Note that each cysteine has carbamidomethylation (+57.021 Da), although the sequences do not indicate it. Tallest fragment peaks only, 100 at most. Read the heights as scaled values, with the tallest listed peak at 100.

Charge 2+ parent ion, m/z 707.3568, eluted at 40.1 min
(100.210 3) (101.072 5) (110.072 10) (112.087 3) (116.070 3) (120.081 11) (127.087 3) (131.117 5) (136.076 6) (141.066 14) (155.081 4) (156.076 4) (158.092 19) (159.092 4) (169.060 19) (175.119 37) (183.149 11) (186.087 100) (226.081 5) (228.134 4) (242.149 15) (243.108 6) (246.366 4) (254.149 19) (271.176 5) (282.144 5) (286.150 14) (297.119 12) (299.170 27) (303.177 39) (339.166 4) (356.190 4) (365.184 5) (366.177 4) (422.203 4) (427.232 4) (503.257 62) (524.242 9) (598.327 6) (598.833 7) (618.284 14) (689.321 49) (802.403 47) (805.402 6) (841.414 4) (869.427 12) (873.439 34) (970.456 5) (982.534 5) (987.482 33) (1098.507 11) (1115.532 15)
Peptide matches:
  ANLQNAIADAEQR (0.99)
PTMs: none
Monoisotopic mass: 1412.7008 Da
Error: -1.2 ppm
Matched intensity: 75%
Backbone bonds with an ion: 10 of 12
Protein: Keratin, type II cytoskeletal 5 (KRT5, P13647)
Observed mass: 1412.699 Da
Peptide ends: one end was not made by the enzyme
Stretches of unproven order: A1-N2, A10-E11
Peak labels: 186.09: b2; 503.26: y4; 689.32: y6; 802.40: y7; 303.18: y2; 175.12: y1; 873.44: y8; 987.48: y9; 299.17: b3; 169.06: b2-NH3; 158.09: a2; 242.15: internal LQ; 286.15: y2-NH3; 618.28: y5; 1098.51: y10-NH3; 524.24: b5-NH3; 243.11: internal QN; 970.46: y9-NH3; 101.07: imm. Q; 271.18: a3; 282.14: b3-NH3; 356.19: internal NLQ; 228.13: internal NL; 427.23: b4; 112.09: imm. R-NH3

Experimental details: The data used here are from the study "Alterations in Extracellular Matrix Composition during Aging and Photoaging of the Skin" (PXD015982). The material is from Homo sapiens. The sample: material: skin, inner arm (sun-protected). Digestion protease: trypsin. Measured on LTQ Orbitrap Velos.